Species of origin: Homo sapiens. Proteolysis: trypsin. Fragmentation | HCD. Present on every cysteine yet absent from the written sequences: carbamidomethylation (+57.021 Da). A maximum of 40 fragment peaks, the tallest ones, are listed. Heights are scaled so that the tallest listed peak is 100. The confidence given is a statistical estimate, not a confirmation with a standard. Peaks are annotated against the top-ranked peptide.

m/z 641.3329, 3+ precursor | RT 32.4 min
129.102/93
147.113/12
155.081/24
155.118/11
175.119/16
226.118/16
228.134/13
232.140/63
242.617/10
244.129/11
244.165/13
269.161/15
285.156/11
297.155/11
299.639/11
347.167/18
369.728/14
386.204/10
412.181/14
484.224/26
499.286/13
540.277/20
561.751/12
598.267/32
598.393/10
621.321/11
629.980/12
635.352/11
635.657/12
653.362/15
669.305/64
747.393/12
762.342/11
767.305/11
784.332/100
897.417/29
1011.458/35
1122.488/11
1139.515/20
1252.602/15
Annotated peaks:
784.332 y7+
669.305 y6+
232.140 y2+
1011.458 y9+
598.267 y5+
897.417 y8+
484.224 y4+
1139.515 y10+
540.277 b5-NH3+
347.167 y3+
175.119 y1+
226.118 b2-NH3+
1252.602 y11+
653.362 b6-NH3+
412.181 b4-NH3+
228.134 internal NL
747.393 y13++
561.751 y10-NH3++
635.657 parent-NH3+++
244.129 internal DK
767.305 y7-NH3+
297.155 b3-NH3+
1122.488 y10-NH3+
299.639 y5++
386.204 internal AADK
242.617 y4++
Best hit: [Carbamyl]-KAADKLIQNLDANHDGR (prob. 0.99)
Elemental formula: C79H132N28O28
Theoretical neutral mass: 1920.9766 Da
Explained intensity: 70%
Cleavages seen: 12 of 16
Protein's organism: Homo sapiens
Observed mass: 1920.977 Da
Order not fixed by the main ion series: K1-D4, K5-L6